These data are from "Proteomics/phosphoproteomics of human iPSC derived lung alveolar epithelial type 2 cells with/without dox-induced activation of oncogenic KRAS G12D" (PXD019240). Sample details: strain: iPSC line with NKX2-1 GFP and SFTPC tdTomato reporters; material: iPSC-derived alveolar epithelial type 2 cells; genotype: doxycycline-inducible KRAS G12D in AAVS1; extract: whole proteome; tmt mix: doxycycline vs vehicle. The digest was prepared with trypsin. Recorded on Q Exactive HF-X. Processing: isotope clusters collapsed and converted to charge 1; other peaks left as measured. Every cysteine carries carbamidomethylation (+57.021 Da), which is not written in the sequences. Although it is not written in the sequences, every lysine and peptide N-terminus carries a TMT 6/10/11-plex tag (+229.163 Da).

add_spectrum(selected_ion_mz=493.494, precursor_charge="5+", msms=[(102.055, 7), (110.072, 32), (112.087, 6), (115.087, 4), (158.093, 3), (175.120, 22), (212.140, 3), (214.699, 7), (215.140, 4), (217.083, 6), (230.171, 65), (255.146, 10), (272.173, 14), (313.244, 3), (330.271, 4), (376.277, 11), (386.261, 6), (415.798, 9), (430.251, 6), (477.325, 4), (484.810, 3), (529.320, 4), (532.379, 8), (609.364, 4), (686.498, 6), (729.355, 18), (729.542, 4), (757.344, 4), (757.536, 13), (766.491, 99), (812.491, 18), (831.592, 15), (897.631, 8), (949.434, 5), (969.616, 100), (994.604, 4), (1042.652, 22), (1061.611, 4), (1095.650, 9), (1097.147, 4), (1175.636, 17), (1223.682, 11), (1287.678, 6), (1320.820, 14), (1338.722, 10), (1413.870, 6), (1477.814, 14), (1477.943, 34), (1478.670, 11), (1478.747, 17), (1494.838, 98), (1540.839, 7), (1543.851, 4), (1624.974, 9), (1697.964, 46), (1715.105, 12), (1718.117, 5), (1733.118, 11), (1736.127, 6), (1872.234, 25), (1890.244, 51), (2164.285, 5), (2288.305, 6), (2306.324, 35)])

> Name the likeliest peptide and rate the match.
VKAPDNRETLDHKPR (prob. 99%)

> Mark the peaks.
102.055 imm(E), 110.072 imm(H), 112.087 imm(R-NH3), 158.093 y1-NH3, 175.120 y1, 215.140 int TL, 230.171 cleaved tag, 255.146 y2-NH3, 272.173 y2, 686.498 b2, 729.542 a3, 757.536 b3, 766.491 y4, 969.616 b5, 994.604 y6, 1095.650 y7, 1477.814 y10-NH3, 1494.838 y10, 1697.964 b11

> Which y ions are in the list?
y1, y2, y4, y6, y7 and y10.